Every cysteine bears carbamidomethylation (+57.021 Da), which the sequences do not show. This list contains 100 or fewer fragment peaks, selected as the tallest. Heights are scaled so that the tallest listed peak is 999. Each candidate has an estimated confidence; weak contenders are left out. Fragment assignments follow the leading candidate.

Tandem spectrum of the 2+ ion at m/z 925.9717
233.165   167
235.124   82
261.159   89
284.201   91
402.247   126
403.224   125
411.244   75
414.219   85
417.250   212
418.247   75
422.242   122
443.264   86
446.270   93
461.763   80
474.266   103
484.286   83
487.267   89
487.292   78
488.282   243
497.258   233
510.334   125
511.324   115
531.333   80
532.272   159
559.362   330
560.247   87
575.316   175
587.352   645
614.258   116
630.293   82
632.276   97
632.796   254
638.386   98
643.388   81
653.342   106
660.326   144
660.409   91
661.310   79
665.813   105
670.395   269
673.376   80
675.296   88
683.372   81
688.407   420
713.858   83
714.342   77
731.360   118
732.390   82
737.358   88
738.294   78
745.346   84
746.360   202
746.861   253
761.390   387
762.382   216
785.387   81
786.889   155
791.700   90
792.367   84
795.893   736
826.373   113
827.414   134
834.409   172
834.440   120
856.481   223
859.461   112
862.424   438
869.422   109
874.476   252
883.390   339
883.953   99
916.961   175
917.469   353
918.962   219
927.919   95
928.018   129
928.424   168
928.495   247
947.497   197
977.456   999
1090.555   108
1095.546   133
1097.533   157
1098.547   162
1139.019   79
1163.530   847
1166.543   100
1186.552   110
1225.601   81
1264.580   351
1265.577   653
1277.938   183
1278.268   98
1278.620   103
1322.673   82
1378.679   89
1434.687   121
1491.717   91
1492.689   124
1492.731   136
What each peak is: {"233.17": "a2", "261.16": "b2", "403.22": "y3", "417.25": "b4", "474.27": "b5", "532.27": "y4", "559.36": "a6", "587.35": "b6", "632.80": "y10^2", "660.33": "y5", "660.41": "a7", "670.40": "b7-18", "688.41": "b7", "737.36": "y13-18^2", "746.36": "y13^2", "746.86": "y13^2 iso1", "761.39": "y6", "786.89": "y14-18^2", "795.89": "y14^2", "856.48": "b8-18", "862.42": "y7", "869.42": "y15^2", "874.48": "b8", "916.96": "parent-18^2", "917.47": "parent-17^2", "977.46": "y8", "1090.56": "b10", "1163.53": "y9", "1264.58": "y10", "1434.69": "y12", "1491.72": "y13", "1492.73": "y13 iso1"}
Sequence: LFVGGLTWDTTQEDLR
Confidence: 0.99
Precursor error: +4.2 ppm
Backbone bonds with an ion: 13 of 15
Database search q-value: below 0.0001
Precursor neutral mass: 1849.929 Da
Residues whose order the peaks leave open: D14-R16

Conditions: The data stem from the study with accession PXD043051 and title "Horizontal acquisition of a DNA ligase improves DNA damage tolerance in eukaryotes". Origin (species): Adineta vaga. Sample details: material: whole animal soluble protein extract. Proteolytic enzyme: trypsin. Note that the instrument was timsTOF Pro.